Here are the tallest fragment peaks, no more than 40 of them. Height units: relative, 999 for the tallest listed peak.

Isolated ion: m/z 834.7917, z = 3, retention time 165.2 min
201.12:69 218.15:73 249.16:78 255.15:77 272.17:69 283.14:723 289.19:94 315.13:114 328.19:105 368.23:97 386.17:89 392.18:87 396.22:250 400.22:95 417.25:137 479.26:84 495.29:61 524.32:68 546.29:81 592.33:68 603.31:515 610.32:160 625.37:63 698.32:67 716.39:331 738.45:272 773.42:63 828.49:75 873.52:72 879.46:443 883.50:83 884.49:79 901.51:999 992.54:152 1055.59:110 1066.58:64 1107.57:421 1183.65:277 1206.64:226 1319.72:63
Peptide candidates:
#1 KPANLTLYPGQLVDIYIGEQAAK, 0.99
Modifications: none
Chemical formula: C115H184N28O34
Precursor mass error: +0.1 ppm
Matched intensity: 89%
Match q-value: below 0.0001
Neutral mass: 2501.353 Da
Order not shown by the fragments: K1-L5, P9-G10, A22-K23
What each peak is:
201.12 69 y2-NH3+
218.15 73 y2+
249.16 78 ?
255.15 77 ?
272.17 69 ?
283.14 723 internal-PAN
289.19 94 y3+
315.13 114 internal-GEQ
328.19 105 internal-LVD
368.23 97 ?
386.17 89 internal-GEQA
392.18 87 internal-DIY
396.22 250 internal-PANL
400.22 95 y4-NH3+
417.25 137 y4+
479.26 84 ?
495.29 61 internal-PGQLV
524.32 68 b5+
546.29 81 y5+
592.33 68 ?
603.31 515 y6+
610.32 160 internal-PGQLVD
625.37 63 b6+
698.32 67 ?
716.39 331 y7+
738.45 272 b7+
773.42 63 ?
828.49 75 ?
873.52 72 a8+
879.46 443 y8+
883.50 83 b8-H2O+
884.49 79 b8-NH3+
901.51 999 b8+
992.54 152 y9+
1055.59 110 b10+
1066.58 64 ?
1107.57 421 y10+
1183.65 277 b11+
1206.64 226 y11+
1319.72 63 y12+

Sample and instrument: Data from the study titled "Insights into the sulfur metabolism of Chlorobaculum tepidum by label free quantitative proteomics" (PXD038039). The sample was obtained from Chlorobaculum tepidum TLS. The sample: material: whole cell lysate; time: 40 hours post incubation. Protein cleavage by trypsin. The spectra were recorded with HCD fragmentation.